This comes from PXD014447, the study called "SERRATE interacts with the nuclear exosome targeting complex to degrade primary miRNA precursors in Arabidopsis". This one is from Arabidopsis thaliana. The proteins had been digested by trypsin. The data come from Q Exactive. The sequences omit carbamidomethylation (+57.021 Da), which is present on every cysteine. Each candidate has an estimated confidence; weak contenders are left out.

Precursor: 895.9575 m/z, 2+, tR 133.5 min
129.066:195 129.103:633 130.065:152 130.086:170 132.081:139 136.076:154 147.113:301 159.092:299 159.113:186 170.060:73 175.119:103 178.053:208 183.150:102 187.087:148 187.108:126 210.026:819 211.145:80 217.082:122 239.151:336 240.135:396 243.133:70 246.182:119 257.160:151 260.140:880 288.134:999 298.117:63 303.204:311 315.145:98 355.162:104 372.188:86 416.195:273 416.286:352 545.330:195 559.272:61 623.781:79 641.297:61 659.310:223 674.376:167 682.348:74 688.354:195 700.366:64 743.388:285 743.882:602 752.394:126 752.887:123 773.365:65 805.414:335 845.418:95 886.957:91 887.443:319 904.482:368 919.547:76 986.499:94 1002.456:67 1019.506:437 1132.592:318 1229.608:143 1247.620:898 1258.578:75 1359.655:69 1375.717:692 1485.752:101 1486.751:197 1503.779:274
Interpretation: TWQKDLDVMEELGVK
Posterior probability: 99%
Could also be: none in contention
PTMs: none
Chemical formula: C79H127N19O26S
Calculated mass: 1789.8920 Da
Error: +4.7 ppm
Bonds covered: 14 of 14
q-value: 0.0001
Observed mass: 1789.900 Da
Ion assignments: 147.113 y1, 246.182 y2, 303.204 y3, 416.286 y4, 545.330 y5, 674.376 y6, 805.414 y7, 904.482 y8, 1019.506 y9, 1132.592 y10, 1247.620 y11, 1375.717 y12, 688.354 y12 2+, 1503.779 y13, 752.394 y13 2+, 845.418 y14 2+, 288.134 b2, 416.195 b3, 659.310 b5, 887.443 b7, 986.499 b8, 559.272 b9 2+, 623.781 b10 2+, 773.365 b13 2+, 129.103 y1-H2O, 130.086 y1-NH3, 1229.608 y11-H2O, 1485.752 y13-H2O, 1486.751 y13-NH3, 743.388 y13-H2O 2+, 743.882 y13-NH3 2+, 641.297 b5-H2O, 260.140 a2, 886.957 parent-H2O 2+, 243.133 int(EL), 257.160 int(QK), 315.145 int(WQ), 372.188 int(QKD), 159.092 imm W